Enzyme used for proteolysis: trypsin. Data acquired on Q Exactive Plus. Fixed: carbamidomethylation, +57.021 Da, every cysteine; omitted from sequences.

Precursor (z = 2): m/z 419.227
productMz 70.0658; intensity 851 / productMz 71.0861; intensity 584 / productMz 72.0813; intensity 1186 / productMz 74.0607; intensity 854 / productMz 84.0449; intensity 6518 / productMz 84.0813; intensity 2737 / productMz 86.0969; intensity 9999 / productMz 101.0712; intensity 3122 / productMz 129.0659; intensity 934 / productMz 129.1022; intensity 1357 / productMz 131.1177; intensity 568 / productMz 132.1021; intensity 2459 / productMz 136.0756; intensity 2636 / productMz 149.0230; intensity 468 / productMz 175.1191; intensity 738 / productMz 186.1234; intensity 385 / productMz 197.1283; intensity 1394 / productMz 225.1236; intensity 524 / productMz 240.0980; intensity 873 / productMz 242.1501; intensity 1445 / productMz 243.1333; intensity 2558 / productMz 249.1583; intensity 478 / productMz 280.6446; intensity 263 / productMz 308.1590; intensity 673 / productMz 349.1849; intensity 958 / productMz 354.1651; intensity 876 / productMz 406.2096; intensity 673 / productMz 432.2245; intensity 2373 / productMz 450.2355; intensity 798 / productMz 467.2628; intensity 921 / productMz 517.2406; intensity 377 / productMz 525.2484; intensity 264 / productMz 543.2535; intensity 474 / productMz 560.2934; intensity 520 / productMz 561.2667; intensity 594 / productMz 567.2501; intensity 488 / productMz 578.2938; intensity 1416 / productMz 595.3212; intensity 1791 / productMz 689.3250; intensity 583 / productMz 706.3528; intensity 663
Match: KGYTQQL - 0.98
PTMs: none | Calculated monoisotopic mass: 836.4392 Da | Matched intensity: 70% | Source protein: Complement C3 (C3, Q2UVX4) | Location: 1050-1056 | Species: Bos taurus | Termini: one end was not made by the enzyme
Ions assigned:
T immonium 74.06
Q-NH3 immonium 84.04
K-NH3 immonium 84.08
L/I immonium 86.10
Q immonium 101.07
y1 132.10
Y immonium 136.08
b2 186.12
y2-H2O 242.15
y2-NH3 243.13
b5-H2O²⁺ 280.64
b3 349.18
b4-H2O 432.22
b4 450.24
b5-NH3 561.27
b5 578.29
b6-NH3 689.33
b6 706.35